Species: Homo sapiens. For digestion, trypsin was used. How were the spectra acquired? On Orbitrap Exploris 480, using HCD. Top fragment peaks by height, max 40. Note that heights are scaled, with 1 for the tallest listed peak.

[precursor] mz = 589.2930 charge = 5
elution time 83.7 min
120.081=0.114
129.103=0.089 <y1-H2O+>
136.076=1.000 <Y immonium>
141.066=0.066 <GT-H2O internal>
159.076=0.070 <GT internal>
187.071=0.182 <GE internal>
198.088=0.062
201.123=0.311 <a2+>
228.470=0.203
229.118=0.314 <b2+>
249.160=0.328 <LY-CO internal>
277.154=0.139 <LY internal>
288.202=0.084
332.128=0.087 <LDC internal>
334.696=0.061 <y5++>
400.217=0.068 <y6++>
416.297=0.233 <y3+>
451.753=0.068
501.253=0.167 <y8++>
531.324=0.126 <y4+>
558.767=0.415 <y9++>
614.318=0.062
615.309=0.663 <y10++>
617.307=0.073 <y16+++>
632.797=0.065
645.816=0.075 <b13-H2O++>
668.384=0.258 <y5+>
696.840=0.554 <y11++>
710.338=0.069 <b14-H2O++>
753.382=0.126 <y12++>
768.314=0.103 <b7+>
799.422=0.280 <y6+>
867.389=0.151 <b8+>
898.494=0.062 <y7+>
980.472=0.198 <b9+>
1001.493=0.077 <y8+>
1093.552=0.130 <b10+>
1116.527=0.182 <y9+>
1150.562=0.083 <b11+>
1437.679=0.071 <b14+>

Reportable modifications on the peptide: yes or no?
None.

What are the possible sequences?
1) VEESGEHVILGTGELYLDCVMHDLRK | 0.99

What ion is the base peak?
The peak at m/z 136.076 is assigned to Y immonium, which represents the immonium ion of tyrosine.